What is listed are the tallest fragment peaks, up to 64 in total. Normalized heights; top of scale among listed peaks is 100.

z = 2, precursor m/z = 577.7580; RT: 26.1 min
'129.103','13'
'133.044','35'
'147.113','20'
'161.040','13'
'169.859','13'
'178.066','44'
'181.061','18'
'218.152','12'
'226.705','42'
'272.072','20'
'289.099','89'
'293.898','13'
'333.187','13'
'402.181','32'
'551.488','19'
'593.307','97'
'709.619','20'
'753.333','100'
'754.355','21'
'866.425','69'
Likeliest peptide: C[+57.0215]QIC[+57.0215]PYASR
Chance of being right: 0.50
Alternatives: C[+57.0215]QLC[+57.0215]PYASR [0.50]
These differ only by I and L, which have the same mass.
Neutral mass: 1153.501 Da
Peak identities for the leading candidate:
133.044: a1
272.072: b2-17
289.099: b2
333.187: y3
402.181: b3
593.307: y5
753.333: y6
866.425: y7

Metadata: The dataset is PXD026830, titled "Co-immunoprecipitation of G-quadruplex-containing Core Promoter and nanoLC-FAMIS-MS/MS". The sample under study is from Homo sapiens. Sample details: strain: HEK293T; material: nuclear extract; extract: pull-down with biotinylated G4-containing core promoter DNA; treatment: vehicle (DMSO). Proteolytic enzyme: trypsin. The measurements used Orbitrap Exploris 480 as the mass spectrometer and HCD for fragmentation.